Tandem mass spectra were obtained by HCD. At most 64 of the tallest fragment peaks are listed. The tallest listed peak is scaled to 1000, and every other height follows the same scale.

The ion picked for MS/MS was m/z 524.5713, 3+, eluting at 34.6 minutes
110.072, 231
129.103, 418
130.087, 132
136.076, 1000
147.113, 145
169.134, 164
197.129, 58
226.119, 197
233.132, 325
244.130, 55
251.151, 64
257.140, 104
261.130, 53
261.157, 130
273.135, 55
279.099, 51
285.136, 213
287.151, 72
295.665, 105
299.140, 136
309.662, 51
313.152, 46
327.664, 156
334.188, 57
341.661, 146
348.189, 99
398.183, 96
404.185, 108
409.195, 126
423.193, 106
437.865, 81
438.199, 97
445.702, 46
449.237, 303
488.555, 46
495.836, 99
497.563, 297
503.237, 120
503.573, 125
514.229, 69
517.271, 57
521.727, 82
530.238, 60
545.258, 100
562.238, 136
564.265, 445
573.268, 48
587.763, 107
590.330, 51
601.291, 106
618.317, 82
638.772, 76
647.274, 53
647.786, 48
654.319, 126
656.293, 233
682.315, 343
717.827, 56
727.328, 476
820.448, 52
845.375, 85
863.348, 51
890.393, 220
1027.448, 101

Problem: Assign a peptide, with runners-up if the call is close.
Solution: M[Oxidation]LHFHYYDTSNK
How sure: near certain

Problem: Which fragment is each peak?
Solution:
mz,ion
110.072,imm. H
129.103,y1-H2O
130.087,y1-NH3
136.076,imm. Y
147.113,y1
197.129,b2-CH4SO
233.132,a2
244.130,y2-NH3
251.151,internal-LH
257.140,internal-HF-CO
261.130,b2
261.157,y2
273.135,b4++
279.099,internal-YD
285.136,internal-HF
334.188,b3-CH4SO
341.661,b5++
348.189,y3
398.183,b3
423.193,b6++
437.865,y10+++
438.199,y10+++ isotope
445.702,y7++
449.237,y4
503.237,p-CH4SO+++
503.573,p-CH4SO+++ isotope
514.229,y8++
545.258,b4
562.238,b8++
564.265,y5
587.763,y9++
618.317,b5-CH4SO
647.274,b10-H2O++
647.786,y10-NH3++
654.319,a5
656.293,y10++
682.315,b5
727.328,y6
845.375,b6
890.393,y7
1027.448,y8